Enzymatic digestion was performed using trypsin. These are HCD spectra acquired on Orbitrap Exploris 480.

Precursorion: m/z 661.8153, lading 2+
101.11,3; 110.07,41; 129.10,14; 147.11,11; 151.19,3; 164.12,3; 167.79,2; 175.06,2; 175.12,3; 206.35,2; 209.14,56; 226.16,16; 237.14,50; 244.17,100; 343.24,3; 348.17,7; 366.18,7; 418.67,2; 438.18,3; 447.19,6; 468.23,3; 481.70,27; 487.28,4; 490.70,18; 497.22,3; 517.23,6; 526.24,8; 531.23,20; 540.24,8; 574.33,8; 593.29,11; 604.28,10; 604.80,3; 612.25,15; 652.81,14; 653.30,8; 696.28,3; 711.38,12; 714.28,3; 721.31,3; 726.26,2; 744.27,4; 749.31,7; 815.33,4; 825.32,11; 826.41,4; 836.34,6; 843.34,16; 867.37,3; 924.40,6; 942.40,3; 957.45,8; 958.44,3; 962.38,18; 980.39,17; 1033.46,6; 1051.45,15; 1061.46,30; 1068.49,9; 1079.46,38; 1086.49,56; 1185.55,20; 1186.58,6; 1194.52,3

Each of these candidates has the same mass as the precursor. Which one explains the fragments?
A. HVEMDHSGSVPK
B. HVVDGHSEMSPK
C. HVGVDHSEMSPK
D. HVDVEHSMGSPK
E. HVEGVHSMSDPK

A fits best. Matches (b and y ions) = 23 for A, 8 for B, 8 for C, 8 for D and 10 for E.

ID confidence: 0.99
Ion assignments: 101.11 is imm(K), 110.07 is imm(H), 129.10 is y1-18, 147.11 is y1, 209.14 is a2, 226.16 is y2-18, 237.14 is b2, 244.17 is y2, 343.24 is y3, 348.17 is b3-18, 366.18 is b3, 418.67 is b7^2+, 438.18 is b8-18^2+, 447.19 is b8^2+, 481.70 is b9-18^2+, 487.28 is y5, 490.70 is b9^2+, 497.22 is b4, 531.23 is b10-18^2+, 540.24 is b10^2+, 574.33 is y6, 593.29 is y11^2+, 612.25 is b5, 652.81 is p-18^2+, 653.30 is p-17^2+, 711.38 is y7, 721.31 is a6, 749.31 is b6, 826.41 is y8, 836.34 is b7, 957.45 is y9, 962.38 is b9-18, 980.39 is b9, 1061.46 is b10-18, 1068.49 is y10-18, 1079.46 is b10, 1086.49 is y10, 1185.55 is y11